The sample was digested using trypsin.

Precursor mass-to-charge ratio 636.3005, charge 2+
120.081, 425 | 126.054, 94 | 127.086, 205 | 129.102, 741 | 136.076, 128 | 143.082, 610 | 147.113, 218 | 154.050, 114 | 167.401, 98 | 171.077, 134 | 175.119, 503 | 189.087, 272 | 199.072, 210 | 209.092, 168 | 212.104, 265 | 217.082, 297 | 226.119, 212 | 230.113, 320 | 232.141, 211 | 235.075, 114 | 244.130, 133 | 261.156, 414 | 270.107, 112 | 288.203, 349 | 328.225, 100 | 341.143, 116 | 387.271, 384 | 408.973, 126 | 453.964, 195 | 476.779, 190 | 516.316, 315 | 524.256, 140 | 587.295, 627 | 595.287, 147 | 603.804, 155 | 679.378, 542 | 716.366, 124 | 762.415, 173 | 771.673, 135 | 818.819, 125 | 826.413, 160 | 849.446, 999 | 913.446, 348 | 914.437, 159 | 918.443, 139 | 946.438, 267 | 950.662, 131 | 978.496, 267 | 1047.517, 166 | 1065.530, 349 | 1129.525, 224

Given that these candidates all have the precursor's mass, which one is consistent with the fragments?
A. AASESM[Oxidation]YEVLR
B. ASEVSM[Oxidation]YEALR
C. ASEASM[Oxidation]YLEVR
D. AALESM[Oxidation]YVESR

It's A: AASESM[Oxidation]YEVLR. Number of matched b and y ions: 10 for A, 2 for B, 5 for C and 3 for D.

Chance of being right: 0.99
Fragment ions: 136.076 (Y immonium); 143.082 (b2+); 175.119 (y1+); 212.104 (b3-H2O+); 230.113 (b3+); 288.203 (y2+); 341.143 (b4-H2O+); 387.271 (y3+); 516.316 (y4+); 679.378 (y5+); 762.415 (y6-CH4SO+); 826.413 (y6+); 849.446 (y7-CH4SO+); 913.446 (y7+); 978.496 (y8-CH4SO+); 1129.525 (y9+)